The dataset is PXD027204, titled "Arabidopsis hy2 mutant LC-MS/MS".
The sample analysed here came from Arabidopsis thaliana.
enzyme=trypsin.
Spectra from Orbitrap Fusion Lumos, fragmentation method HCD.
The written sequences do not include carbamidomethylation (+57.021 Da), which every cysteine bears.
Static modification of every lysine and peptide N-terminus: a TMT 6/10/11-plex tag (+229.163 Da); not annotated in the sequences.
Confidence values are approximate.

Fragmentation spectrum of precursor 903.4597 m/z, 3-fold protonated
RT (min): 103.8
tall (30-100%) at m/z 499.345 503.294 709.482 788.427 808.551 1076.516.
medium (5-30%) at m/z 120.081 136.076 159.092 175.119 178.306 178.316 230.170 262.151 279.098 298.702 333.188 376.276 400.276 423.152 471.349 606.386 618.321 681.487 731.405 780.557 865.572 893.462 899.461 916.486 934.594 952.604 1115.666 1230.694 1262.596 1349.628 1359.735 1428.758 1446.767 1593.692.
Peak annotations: [(136.076, "imm(Y)"), (159.092, "imm(W)"), (175.119, "y1"), (230.170, "intact tag"), (262.151, "y2"), (279.098, "internal YD"), (333.188, "y3"), (400.276, "b2"), (423.152, "internal GSYD"), (471.349, "a3"), (499.345, "b3"), (503.294, "y5"), (618.321, "y6"), (681.487, "a5"), (709.482, "b5"), (731.405, "y7"), (780.557, "a6"), (788.427, "y8"), (808.551, "b6"), (865.572, "b7"), (899.461, "y9-17"), (916.486, "y9"), (934.594, "b8-18"), (952.604, "b8"), (1076.516, "y10"), (1115.666, "b9"), (1230.694, "b10"), (1262.596, "y11"), (1349.628, "y12"), (1359.735, "b11"), (1428.758, "b12-18"), (1446.767, "b12"), (1593.692, "y14")]
Leading candidate: GLVPLVGSYDESWCQGLDGLASR
Posterior probability: 0.99
Competing matches: none
Elemental formula: C116[13C]4H187N30[15N]O38S; Calculated monoisotopic mass: 2707.3479 Da; Share of listed intensity explained: 90%; Bond coverage: 19 of 22; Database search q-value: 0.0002